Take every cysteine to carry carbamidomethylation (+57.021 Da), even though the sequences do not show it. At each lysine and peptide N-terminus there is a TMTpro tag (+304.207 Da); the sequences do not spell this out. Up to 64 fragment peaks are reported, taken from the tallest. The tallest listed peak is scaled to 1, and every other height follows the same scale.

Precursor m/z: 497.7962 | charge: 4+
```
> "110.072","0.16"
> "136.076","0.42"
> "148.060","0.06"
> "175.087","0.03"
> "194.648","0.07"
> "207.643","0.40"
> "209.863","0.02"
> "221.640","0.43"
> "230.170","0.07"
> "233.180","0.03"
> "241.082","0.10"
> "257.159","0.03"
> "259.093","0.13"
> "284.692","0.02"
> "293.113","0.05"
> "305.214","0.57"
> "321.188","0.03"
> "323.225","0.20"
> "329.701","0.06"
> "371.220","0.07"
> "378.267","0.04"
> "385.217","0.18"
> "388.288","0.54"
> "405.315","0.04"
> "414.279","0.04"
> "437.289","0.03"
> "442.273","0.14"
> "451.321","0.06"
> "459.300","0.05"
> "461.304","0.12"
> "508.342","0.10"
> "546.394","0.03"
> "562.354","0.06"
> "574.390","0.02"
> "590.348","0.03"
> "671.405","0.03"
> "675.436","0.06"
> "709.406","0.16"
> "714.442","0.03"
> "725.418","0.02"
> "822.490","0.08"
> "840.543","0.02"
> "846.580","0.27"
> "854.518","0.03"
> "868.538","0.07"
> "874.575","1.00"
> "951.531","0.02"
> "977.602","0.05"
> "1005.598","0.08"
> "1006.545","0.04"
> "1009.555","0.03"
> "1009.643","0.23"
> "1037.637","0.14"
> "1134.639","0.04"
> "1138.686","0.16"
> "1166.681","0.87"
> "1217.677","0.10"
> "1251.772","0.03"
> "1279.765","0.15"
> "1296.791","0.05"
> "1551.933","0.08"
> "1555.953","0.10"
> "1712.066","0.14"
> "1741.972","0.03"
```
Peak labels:
y1: 148.06
y3: 709.41
y4: 822.49
y5: 951.53
b1: 442.27
b1++: 221.64
b2: 874.58
b3: 1037.64
b4: 1166.68
b5: 1279.77
b6: 1712.07
y2-H2O: 259.09
a1: 414.28
a2: 846.58
a3: 1009.64
a4: 1138.69
a5: 1251.77
internal YE: 293.11
internal LK: 546.39
internal KE: 562.35
internal ELK: 675.44
internal KYE: 725.42
imm(H): 110.07
imm(Y): 136.08
cleaved tag: 305.21
Putative peptide: HKYELKEE
Chance of being right: 0.99
Modified residues: only the fixed ones | Formula: C72[13C]21H149N15[15N]6O25 | Theoretical neutral mass: 1987.1560 Da | Matched intensity: 64% | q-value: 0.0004 | Measured neutral mass: 1987.156 Da | Order not shown by the fragments: none

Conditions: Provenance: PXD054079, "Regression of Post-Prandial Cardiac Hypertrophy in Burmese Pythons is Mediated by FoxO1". The origin of the sample is Python bivittatus. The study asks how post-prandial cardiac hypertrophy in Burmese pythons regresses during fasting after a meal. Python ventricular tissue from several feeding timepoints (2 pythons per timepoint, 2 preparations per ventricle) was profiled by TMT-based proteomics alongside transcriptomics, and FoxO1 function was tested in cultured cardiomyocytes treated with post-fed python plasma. Sample conditions: material: heart ventricle tissue; mixed: pooled feeding timepoints (TMT multiplex). Proteins were digested with trypsin. Spectrometer: Q Exactive HF-X. Note that fragments of known charge are reported as if singly charged.